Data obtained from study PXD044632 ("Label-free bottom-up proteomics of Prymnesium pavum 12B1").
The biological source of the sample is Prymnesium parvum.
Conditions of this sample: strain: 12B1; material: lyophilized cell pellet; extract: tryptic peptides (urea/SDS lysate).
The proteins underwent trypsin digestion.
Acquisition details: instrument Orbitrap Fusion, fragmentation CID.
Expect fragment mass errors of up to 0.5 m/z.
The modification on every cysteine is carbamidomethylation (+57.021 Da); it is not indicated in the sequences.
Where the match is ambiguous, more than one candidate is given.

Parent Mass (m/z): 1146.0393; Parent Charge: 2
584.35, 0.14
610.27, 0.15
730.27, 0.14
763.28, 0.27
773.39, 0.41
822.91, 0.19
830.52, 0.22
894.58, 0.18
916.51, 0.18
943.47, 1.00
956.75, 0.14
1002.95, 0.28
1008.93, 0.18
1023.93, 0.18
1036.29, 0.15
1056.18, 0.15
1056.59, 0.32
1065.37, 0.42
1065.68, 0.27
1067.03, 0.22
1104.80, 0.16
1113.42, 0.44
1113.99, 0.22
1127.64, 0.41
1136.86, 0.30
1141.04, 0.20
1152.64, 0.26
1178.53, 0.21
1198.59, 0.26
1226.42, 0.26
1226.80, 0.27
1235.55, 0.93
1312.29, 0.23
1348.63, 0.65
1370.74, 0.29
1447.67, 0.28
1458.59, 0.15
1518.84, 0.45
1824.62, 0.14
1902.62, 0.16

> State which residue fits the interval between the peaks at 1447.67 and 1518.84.
Here the gap is 71.17, a match for alanine (A) with its residue mass of 71.04.

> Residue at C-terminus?
Arginine, written R.

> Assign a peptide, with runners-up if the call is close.
- (ac)-SDLDHYAVLGISTNASTDDVR (confidence 99%)

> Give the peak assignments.
943.47 is b8, 1235.55 is y12, 1348.63 is y13, 1518.84 is y15, 1113.42 is b10, 1065.37 is y10, 773.39 is b6, 1056.59 is b9, 1136.86 is precursor-H2O++, 1447.67 is y14, 763.28 is y7, 1226.80 is b11, 1198.59 is a11, 1178.53 is y11, 1023.93 is y19++, 894.58 is b17++, 1902.62 is b18, 610.27 is b5

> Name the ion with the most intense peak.
The m/z 943.47 peak is b8, meaning the first 8 residues (SDLDHYAV), charge 1+.